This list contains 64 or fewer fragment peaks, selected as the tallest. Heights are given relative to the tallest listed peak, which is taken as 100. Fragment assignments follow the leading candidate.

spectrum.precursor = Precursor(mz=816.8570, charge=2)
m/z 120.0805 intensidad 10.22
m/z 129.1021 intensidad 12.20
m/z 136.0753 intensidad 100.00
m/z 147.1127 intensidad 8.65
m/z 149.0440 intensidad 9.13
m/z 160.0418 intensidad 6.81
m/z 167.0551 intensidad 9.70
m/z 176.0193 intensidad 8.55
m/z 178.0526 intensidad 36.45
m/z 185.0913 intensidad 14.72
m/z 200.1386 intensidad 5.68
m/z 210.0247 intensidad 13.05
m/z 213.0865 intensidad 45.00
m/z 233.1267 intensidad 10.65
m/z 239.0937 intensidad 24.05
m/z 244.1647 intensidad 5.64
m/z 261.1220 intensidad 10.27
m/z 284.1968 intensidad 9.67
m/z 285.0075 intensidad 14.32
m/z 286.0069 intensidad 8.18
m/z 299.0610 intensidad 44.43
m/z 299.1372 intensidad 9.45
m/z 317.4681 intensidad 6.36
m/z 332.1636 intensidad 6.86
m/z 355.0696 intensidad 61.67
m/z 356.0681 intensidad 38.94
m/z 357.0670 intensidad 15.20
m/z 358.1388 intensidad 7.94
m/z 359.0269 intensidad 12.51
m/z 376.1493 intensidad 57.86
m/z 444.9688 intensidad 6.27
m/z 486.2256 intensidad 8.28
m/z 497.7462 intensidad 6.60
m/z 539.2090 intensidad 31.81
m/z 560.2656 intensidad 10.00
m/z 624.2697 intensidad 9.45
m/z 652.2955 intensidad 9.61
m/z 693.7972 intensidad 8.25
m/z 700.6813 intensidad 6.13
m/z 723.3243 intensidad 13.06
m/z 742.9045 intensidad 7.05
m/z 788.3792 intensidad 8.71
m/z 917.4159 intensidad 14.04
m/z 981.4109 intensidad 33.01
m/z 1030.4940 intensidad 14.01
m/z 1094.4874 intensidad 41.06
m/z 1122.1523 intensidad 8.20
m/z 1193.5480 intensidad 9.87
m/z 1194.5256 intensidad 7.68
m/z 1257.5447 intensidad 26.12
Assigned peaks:
ion	m/z
y1	147.1127
y5	624.2697
y6	723.3243
y8	981.4109
y9	1094.4874
y10	1257.5447
b2	213.0865
b3	376.1493
b4	539.2090
b5	652.2955
y1-H2O	129.1021
y5-CH4SO	560.2656
y7-CH4SO	788.3792
y8-CH4SO	917.4159
y9-CH4SO	1030.4940
b3-H2O	358.1388
a2	185.0913
internal PY-CO	233.1267
internal PY	261.1220
Y immonium	136.0753
Shortlist:
#1 DPYYLEEVSQM[Oxidation]DK (0.99)
Elemental formula: C71H105N15O27S
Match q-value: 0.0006
Protein match: TPR repeat-containing protein DDB_G0287407 (DDB_G0287407, Q54KD0)
Position in protein: 509-521
Taxon: Dictyostelium discoideum
Precursor neutral mass: 1631.699 Da

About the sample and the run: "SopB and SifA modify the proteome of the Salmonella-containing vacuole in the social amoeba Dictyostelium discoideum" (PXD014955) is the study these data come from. The study covers Dictyostelium discoideum and Salmonella enterica subsp. enterica serovar Typhimurium str. 14028S. Sample details: fraction: gel slice 1. Cleavage enzyme: trypsin. The peptide ions were fragmented by HCD; the mass spectrometer was Q Exactive.